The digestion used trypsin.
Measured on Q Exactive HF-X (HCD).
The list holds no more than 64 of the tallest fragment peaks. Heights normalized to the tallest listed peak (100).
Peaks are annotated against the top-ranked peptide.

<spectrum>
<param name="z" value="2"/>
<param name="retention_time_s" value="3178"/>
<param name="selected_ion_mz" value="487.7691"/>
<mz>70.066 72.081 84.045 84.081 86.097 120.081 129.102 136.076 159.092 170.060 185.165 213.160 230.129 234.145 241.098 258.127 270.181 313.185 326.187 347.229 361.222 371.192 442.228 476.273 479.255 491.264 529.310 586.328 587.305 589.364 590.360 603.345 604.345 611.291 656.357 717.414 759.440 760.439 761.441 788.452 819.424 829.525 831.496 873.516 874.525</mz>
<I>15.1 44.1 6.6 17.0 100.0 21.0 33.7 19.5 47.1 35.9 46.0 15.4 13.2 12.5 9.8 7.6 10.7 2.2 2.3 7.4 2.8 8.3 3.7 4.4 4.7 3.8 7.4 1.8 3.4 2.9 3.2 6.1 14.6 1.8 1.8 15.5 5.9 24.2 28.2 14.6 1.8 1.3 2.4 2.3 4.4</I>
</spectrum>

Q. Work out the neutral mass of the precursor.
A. That works out to 973.524 Da: (m/z − 1.00728) × 2.

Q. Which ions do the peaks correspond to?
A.
- 84.045: imm E-H2O
- 84.081: imm K-NH3
- 86.097: imm L/I
- 129.102: y(1)-H2O
- 159.092: imm W
- 230.129: a(2)
- 234.145: y(2)
- 258.127: b(2)
- 313.185: ALQ internal
- 347.229: y(3)
- 371.192: LQE internal
- 442.228: ALQE internal
- 476.273: y(4)
- 479.255: precursor-NH3²⁺
- 587.305: y(5)-NH3
- 717.414: y(6)
- 788.452: y(7)

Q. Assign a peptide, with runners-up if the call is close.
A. WALQELSK
Probability correct: 0.99
Next best: none